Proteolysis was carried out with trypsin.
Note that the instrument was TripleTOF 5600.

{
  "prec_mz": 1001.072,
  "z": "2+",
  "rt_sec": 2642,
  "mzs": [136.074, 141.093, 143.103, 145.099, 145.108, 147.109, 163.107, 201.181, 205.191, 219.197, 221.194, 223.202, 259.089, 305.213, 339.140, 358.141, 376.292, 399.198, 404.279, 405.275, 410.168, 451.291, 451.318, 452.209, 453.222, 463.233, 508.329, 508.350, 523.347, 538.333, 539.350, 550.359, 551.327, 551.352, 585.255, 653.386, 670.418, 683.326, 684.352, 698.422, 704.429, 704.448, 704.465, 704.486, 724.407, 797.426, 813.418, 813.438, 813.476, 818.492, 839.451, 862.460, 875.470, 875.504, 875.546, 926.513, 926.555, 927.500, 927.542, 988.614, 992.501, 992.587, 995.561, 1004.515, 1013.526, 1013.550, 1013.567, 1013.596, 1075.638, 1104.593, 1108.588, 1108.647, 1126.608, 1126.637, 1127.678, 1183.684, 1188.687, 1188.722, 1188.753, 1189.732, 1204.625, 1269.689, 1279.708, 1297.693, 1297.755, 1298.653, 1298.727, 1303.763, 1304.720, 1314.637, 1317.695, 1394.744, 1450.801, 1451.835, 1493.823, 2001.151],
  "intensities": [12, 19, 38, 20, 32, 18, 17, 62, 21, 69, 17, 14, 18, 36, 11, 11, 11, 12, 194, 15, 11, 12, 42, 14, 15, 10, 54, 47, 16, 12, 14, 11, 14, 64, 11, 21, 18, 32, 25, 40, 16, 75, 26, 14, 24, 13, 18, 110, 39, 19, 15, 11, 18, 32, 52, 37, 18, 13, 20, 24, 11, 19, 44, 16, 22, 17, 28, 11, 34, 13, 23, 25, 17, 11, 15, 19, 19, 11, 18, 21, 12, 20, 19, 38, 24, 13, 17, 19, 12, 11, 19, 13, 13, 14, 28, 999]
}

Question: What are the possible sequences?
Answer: [iTRAQ8plex]-VFFDISIGNPVGK[iTRAQ8plex]
Assignment confidence: 99%
Other possibilities: -

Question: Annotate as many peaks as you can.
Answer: 305.213 -> tag ion; 376.292 -> a1; 404.279 -> b1; 410.168 -> internal FFD; 451.318 -> y1; 508.350 -> y2; 523.347 -> a2; 538.333 -> y8²⁺; 551.352 -> b2; 670.418 -> a3; 698.422 -> b3; 704.465 -> y4; 813.438 -> b4; 818.492 -> y5; 875.546 -> y6; 926.513 -> b5; 988.614 -> y7; 992.587 -> p-NH3²⁺; 995.561 -> b6-H2O; 1013.567 -> b6; 1075.638 -> y8; 1108.647 -> b7-H2O; 1126.637 -> b7; 1183.684 -> b8; 1188.722 -> y9; 1279.708 -> b9-H2O; 1297.693 -> b9; 1303.763 -> y10; 1394.744 -> b10; 1450.801 -> y11; 1493.823 -> b11; 2001.151 -> p